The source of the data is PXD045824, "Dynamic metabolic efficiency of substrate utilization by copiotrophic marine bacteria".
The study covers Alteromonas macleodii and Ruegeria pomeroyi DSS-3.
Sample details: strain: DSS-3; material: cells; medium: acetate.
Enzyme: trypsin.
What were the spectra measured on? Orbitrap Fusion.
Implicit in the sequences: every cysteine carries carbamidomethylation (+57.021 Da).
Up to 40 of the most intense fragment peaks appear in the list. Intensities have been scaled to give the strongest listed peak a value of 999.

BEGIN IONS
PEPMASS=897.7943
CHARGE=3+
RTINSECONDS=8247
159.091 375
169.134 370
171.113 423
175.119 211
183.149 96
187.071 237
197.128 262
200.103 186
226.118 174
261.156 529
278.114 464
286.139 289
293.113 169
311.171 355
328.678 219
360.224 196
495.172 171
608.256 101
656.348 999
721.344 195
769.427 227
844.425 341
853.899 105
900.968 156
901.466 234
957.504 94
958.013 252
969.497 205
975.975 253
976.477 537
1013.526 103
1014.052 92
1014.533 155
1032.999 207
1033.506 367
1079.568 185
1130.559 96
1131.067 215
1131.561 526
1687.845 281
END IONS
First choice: VADSYEILIGEEADKLLDDELVNK
Estimated confidence: high, 90%
Mods: none | Matched intensity: 26% | Backbone bonds with an ion: 8 of 23 | Source protein: ATP-dependent protease ATPase subunit HslU (hslU, Q5LLP0) | Residues: 210-233 | Taxon: Ruegeria pomeroyi | Precursor neutral mass: 2690.361 Da
Identified fragments:
| m/z | ion |
|---|---|
| 171.113 | b2 |
| 261.156 | y2 |
| 286.139 | b3 |
| 360.224 | y3 |
| 495.172 | internal-DSYE |
| 844.425 | y15(2+) |
| 900.968 | y16(2+) |
| 901.466 | y16(2+)+i |
| 957.504 | y17(2+) |
| 1014.052 | y18(2+) |
| 1687.845 | y15 |